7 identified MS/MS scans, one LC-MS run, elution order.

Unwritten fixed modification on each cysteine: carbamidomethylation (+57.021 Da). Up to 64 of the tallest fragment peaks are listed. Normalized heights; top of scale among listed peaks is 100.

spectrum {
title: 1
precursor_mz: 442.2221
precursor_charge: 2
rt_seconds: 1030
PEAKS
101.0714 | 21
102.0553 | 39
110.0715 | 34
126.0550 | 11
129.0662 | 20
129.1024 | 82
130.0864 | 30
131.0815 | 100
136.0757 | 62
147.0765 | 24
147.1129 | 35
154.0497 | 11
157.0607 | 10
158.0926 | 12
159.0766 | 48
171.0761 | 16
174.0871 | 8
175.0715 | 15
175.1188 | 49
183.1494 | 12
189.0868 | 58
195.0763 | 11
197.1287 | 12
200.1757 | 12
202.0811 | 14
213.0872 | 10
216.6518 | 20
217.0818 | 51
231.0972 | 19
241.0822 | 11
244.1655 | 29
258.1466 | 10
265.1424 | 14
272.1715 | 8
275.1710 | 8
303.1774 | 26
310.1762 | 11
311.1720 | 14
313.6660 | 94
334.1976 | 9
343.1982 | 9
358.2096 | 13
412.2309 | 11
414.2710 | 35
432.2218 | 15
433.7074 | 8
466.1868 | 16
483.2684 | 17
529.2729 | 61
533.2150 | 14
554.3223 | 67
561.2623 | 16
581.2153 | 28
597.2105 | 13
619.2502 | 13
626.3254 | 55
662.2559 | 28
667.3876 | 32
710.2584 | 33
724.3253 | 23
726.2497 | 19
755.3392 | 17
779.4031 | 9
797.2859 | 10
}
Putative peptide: KNAEMYK (high)
Formula: C38H62N10O12S
Explained peaks: 147.1129 -> y1+ | 310.1762 -> y2+ | 755.3392 -> y6+ | 129.1024 -> y1-H2O+ | 130.0864 -> y1-NH3+ | 433.7074 -> precursor-NH3++ | 102.0553 -> E immonium | 136.0757 -> Y immonium

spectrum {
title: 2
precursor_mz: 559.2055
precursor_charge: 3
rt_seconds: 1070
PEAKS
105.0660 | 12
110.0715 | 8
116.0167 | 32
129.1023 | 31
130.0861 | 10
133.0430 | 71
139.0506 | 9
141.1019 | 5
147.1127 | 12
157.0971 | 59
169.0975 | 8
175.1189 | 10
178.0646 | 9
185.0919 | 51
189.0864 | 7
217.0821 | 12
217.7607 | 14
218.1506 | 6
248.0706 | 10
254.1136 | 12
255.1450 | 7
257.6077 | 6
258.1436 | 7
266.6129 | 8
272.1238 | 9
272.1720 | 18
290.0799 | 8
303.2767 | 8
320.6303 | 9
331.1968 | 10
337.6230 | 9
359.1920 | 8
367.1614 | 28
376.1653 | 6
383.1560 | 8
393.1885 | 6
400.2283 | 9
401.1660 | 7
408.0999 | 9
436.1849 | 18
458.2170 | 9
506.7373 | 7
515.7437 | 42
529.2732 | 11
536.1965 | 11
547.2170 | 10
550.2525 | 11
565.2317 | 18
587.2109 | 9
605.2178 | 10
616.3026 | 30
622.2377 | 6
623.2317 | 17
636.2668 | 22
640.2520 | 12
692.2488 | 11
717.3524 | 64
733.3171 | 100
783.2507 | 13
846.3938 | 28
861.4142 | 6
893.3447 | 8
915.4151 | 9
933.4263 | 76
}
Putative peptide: KSCCSCCPAECEK (very high)
Formula: C61H102N20O25S5
Explained peaks: 147.1127 -> y1+ | 436.1849 -> y3+ | 565.2317 -> y4+ | 636.2668 -> y5+ | 733.3171 -> y6+ | 367.1614 -> y6++ | 893.3447 -> y7+ | 376.1653 -> b3+ | 536.1965 -> b4+ | 623.2317 -> b5+ | 783.2507 -> b6+ | 129.1023 -> y1-H2O+ | 130.0861 -> y1-NH3+ | 258.1436 -> y2-H2O+ | 547.2170 -> y4-H2O+ | 605.2178 -> b5-H2O+ | 408.0999 -> int(SCC) | 587.2109 -> int(PAECE) | 133.0430 -> C(cam) immonium
Probable co-eluting peptide: SPSETSEQPR, 2+, precursor 559.26. Ions: 175.1189 -> y1+ | 185.0919 -> b2+ | 272.1238 -> b3+ | 272.1720 -> y2+ | 400.2283 -> y3+ | 401.1660 -> b4+ | 529.2732 -> y4+ | 616.3026 -> y5+ | 717.3524 -> y6+ | 846.3938 -> y7+ | 933.4263 -> y8+

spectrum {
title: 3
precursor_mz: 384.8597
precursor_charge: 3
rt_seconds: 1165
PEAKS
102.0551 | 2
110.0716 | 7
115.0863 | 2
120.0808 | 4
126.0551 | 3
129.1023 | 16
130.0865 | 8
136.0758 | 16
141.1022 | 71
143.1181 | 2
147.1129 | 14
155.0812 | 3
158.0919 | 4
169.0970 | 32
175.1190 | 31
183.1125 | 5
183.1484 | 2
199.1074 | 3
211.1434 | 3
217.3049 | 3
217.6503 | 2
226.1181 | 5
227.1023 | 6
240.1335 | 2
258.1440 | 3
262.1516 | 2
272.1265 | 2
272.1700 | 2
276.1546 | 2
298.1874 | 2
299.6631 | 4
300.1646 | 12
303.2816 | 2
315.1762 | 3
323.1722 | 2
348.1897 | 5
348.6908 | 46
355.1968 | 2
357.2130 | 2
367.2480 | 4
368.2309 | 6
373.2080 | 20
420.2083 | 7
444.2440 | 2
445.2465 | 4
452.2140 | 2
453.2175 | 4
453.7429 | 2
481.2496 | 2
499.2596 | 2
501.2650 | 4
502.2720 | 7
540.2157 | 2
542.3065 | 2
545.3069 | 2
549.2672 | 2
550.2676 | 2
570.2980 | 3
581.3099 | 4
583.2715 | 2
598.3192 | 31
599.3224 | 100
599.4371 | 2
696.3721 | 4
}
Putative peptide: SRAPSAYSGEK (high)
Formula: C48H77N15O18
Explained peaks: 147.1129 -> y1+ | 276.1546 -> y2+ | 420.2083 -> y4+ | 583.2715 -> y5+ | 315.1762 -> b3+ | 158.0919 -> b3++ | 499.2596 -> b5+ | 570.2980 -> b6+ | 129.1023 -> y1-H2O+ | 130.0865 -> y1-NH3+ | 258.1440 -> y2-H2O+ | 481.2496 -> b5-H2O+ | 542.3065 -> a6+ | 102.0551 -> E immonium | 136.0758 -> Y immonium

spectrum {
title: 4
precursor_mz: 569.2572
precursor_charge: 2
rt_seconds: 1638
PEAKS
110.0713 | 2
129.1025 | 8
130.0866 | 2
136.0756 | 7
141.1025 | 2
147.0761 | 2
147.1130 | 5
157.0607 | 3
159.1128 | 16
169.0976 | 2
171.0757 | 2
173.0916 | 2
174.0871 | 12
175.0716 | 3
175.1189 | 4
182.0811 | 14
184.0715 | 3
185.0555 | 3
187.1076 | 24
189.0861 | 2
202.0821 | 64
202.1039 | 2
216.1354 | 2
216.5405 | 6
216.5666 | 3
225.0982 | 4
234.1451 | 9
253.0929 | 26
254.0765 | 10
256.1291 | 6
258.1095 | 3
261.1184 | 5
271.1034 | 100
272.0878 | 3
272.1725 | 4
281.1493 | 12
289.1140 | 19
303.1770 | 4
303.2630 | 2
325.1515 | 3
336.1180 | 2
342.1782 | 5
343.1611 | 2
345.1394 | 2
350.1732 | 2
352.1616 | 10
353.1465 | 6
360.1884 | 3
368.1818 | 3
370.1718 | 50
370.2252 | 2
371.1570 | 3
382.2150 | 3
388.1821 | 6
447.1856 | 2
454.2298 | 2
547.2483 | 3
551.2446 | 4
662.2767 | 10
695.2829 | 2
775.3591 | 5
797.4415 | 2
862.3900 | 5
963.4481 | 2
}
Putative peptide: SSTSIDEDAGR (high)
Formula: C43H72N14O22
Explained peaks: 175.1189 -> y1+ | 303.1770 -> y3+ | 547.2483 -> y5+ | 662.2767 -> y6+ | 775.3591 -> y7+ | 388.1821 -> y7++ | 862.3900 -> y8+ | 963.4481 -> y9+ | 175.0716 -> b2+ | 157.0607 -> b2-H2O+ | 258.1095 -> b3-H2O+ | 345.1394 -> b4-H2O+ | 147.0761 -> a2+

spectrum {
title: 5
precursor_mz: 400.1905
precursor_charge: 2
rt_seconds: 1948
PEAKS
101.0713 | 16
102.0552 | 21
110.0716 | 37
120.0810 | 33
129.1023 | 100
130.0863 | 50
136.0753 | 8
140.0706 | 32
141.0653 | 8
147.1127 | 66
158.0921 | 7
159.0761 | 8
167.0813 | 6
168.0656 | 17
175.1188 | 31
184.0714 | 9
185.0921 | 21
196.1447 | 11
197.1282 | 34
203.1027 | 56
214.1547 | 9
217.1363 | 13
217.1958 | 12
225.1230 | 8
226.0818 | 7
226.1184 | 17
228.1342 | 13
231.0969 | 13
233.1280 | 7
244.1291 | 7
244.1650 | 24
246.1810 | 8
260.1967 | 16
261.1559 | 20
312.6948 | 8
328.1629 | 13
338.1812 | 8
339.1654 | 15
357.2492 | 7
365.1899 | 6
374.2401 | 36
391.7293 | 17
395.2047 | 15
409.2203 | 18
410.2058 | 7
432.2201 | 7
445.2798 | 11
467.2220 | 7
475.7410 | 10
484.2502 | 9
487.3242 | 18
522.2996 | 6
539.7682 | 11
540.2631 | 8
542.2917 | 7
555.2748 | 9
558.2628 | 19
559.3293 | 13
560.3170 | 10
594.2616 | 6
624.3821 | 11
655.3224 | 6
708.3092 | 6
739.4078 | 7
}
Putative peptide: SGPYGYR (high)
Formula: C36H50N10O11
Explained peaks: 175.1188 -> y1+ | 338.1812 -> y2+ | 395.2047 -> y3+ | 558.2628 -> y4+ | 655.3224 -> y5+ | 328.1629 -> y5++ | 158.0921 -> y1-NH3+ | 136.0753 -> Y immonium
Probable co-eluting peptide: TENNDHINLK, 3+, precursor 399.87. Ions: 147.1127 -> y1+ | 231.0969 -> b2+ | 260.1967 -> y2+ | 374.2401 -> y3+ | 487.3242 -> y4+ | 624.3821 -> y5+ | 739.4078 -> y6+

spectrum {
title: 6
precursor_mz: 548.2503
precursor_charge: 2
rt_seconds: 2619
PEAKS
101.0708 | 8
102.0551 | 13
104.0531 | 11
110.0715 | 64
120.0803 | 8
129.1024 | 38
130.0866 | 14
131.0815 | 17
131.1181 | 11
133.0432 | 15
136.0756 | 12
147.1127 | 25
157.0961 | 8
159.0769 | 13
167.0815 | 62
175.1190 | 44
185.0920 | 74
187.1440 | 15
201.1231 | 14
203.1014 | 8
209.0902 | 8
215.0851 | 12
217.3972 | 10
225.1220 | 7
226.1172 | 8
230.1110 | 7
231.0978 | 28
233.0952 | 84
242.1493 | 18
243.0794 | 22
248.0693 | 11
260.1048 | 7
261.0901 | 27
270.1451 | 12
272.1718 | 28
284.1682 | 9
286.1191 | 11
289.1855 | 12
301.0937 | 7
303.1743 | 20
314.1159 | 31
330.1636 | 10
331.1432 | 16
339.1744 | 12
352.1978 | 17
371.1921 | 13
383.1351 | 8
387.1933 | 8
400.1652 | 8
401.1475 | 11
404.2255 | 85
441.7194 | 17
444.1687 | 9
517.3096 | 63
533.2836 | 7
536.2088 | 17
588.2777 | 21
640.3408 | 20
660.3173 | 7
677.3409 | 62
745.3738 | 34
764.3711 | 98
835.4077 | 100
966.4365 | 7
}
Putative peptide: EMASCITQR (very high)
Formula: C42H74N14O16S2
Explained peaks: 175.1190 -> y1+ | 303.1743 -> y2+ | 404.2255 -> y3+ | 517.3096 -> y4+ | 677.3409 -> y5+ | 339.1744 -> y5++ | 764.3711 -> y6+ | 835.4077 -> y7+ | 261.0901 -> b2+ | 660.3173 -> y5-NH3+ | 243.0794 -> b2-H2O+ | 314.1159 -> b3-H2O+ | 401.1475 -> b4-H2O+ | 102.0551 -> a1+ | 233.0952 -> a2+ | 131.0815 -> int(AS-CO) | 159.0769 -> int(AS) | 248.0693 -> int(SC) | 101.0708 -> Q immonium | 104.0531 -> M immonium | 133.0432 -> C(cam) immonium

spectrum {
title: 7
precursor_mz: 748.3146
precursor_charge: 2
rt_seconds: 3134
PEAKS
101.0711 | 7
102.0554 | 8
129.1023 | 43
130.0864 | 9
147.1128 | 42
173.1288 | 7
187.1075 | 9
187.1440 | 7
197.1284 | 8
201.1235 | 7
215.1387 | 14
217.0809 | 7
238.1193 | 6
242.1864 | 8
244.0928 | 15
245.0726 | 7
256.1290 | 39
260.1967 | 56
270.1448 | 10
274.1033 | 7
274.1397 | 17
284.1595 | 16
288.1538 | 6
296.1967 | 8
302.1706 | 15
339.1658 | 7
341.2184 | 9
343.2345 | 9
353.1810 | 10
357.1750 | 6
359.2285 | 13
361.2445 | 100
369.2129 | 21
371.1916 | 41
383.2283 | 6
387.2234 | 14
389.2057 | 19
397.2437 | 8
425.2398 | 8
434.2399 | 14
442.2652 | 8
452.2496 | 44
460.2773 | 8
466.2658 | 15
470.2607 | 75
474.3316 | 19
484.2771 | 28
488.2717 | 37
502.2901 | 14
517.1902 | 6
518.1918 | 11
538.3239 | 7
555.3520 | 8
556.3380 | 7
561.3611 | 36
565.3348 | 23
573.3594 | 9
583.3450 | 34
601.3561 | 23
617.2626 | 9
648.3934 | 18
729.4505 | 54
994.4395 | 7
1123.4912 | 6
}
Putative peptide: DEQEEEEAFNQK (high)
Formula: C61H90N16O28
Explained peaks: 147.1128 -> y1+ | 994.4395 -> y8+ | 1123.4912 -> y9+ | 245.0726 -> b2+ | 129.1023 -> y1-H2O+ | 130.0864 -> y1-NH3+ | 617.2626 -> y10-H2O++ | 217.0809 -> a2+ | 101.0711 -> Q immonium | 102.0554 -> E immonium

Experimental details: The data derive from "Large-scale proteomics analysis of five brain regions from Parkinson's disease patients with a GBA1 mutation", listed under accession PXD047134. Species sampled: Homo sapiens. Sample details: material: brain tissue; clinical group: idiopathic Parkinson's disease. The protease here was trypsin. Mass spectrometer: Q Exactive HF. Fragmentation method: HCD.